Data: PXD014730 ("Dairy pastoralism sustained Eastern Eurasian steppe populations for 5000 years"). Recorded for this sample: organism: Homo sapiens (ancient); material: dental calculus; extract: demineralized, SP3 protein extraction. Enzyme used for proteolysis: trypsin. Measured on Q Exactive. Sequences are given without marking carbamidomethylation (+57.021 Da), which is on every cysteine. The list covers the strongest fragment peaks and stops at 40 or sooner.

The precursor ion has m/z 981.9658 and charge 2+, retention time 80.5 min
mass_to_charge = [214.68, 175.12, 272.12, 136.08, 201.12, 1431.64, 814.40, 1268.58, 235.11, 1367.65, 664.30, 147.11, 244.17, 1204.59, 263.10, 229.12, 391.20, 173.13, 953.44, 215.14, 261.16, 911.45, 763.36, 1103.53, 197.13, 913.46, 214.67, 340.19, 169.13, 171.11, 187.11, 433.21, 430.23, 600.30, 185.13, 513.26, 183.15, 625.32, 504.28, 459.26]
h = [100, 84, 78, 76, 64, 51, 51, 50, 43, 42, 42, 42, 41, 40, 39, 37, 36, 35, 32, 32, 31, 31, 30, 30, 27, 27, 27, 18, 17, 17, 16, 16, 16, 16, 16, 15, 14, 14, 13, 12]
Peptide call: GVDFLYTDVW(kyn)VSM(ox)GEPK (confidence 90%)
PTMs: oxidation to kynurenine on W10 and oxidation on M13 | Chemical formula: C89H131N19O29S | Theoretical neutral mass: 1961.9081 Da | Bond coverage: 9 of 16 | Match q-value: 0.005 | Stretches of unproven order: G1-D3, F4-L5, T7-V9, S12-M13, G14-E15
Ions assigned:
m/z 136.08: immonium Y
m/z 147.11: y(1)
m/z 244.17: y(2)
m/z 272.12: b(3)
m/z 430.23: y(4)
m/z 513.26: y(5)-64
m/z 600.30: y(6)-64
m/z 664.30: y(6)
m/z 763.36: y(7)
m/z 953.44: y(8)
m/z 1103.53: y(10)-64
m/z 1204.59: y(11)-64
m/z 1268.58: y(11)
m/z 1367.65: y(12)-64
m/z 1431.64: y(12)